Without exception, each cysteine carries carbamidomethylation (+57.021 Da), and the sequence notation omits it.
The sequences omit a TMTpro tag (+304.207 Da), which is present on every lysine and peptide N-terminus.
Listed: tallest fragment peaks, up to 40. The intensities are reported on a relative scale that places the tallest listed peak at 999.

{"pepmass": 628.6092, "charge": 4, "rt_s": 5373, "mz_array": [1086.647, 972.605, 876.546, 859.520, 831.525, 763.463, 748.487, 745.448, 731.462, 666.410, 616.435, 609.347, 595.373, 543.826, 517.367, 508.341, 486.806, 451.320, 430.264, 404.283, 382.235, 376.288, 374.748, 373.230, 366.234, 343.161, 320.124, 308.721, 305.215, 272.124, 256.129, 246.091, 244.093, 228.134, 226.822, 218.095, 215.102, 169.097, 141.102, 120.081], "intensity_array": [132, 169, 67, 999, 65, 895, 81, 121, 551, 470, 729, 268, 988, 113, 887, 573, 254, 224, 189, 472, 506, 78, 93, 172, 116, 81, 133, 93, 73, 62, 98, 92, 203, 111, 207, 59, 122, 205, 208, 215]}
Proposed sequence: VIVDQINMVDGFLPASGK
Confidence: 99%
Theoretical neutral mass: 2510.4064 Da
Precursor error: +0.5 ppm
Intensity explained: 89%
Bond coverage: 13 of 17
Source protein: Uncharacterized protein (Bd2403, Q6MKI7)
Location: 85-102
Measured neutral mass: 2510.408 Da
Residues whose order the peaks leave open: M8-F12
Annotated peaks: [(451.320, "y1"), (508.341, "y2"), (595.373, "y3"), (666.410, "y4"), (763.463, "y5"), (382.235, "y5(2+)"), (876.546, "y6"), (404.283, "b1"), (517.367, "b2"), (616.435, "b3"), (731.462, "b4"), (859.520, "b5"), (972.605, "b6"), (1086.647, "b7"), (745.448, "y5-H2O"), (373.230, "y5-H2O(2+)"), (430.264, "y6-NH3(2+)"), (376.288, "a1"), (831.525, "a5"), (141.102, "internal PA-CO"), (169.097, "internal PA"), (215.102, "internal VD"), (218.095, "internal NM-CO"), (228.134, "internal IN"), (244.093, "internal DQ"), (246.091, "internal NM"), (256.129, "internal PAS"), (272.124, "internal VDG"), (320.124, "internal DGF"), (343.161, "internal VDQ"), (120.081, "imm F"), (305.215, "intact tag")]

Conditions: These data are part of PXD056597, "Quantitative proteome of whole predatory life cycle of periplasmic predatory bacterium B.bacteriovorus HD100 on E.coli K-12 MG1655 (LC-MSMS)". Derived from Bdellovibrio bacteriovorus HD100. Sample details: strain: HD100 and K-12 MG1655; material: cell pellet; genotype: wild type; medium: Ca/HEPES buffer. The enzyme used for digestion was trypsin. The data come from Orbitrap Fusion Lumos.